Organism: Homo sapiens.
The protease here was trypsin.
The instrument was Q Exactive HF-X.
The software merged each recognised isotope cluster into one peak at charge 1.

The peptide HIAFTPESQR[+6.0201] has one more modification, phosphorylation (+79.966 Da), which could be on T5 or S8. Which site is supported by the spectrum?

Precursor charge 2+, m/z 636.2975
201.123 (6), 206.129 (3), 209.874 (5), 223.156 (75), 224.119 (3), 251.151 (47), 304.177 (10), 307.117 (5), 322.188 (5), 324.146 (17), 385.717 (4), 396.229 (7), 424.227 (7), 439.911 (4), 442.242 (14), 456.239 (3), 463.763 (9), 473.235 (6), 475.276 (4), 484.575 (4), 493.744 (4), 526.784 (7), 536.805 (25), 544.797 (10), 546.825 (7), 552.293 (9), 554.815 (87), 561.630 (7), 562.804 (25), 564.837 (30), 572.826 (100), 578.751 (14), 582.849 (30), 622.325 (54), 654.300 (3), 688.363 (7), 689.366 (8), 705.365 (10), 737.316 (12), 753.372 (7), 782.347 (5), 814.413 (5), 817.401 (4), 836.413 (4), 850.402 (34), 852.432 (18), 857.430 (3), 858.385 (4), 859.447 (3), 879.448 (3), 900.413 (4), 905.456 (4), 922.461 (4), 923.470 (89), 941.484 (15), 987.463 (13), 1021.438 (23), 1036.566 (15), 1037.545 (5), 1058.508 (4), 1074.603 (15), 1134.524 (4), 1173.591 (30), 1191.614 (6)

Localization to T5 is in line with y3 at 396.229 and y5 at 622.325; localization to S8 is not. The site turns out to be T5: HIAFT[+79.9663]PESQR[+6.0201].

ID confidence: 0.99
Matched peaks: y8-H3PO4 923.470, a2 223.156, y5 622.325, b2 251.151, y8 1021.438, y7-H3PO4 852.432, b3-H2O 304.177, y6-H3PO4 705.365, b5-H3PO4 552.293, y3 396.229, b3 322.188, y9 1134.524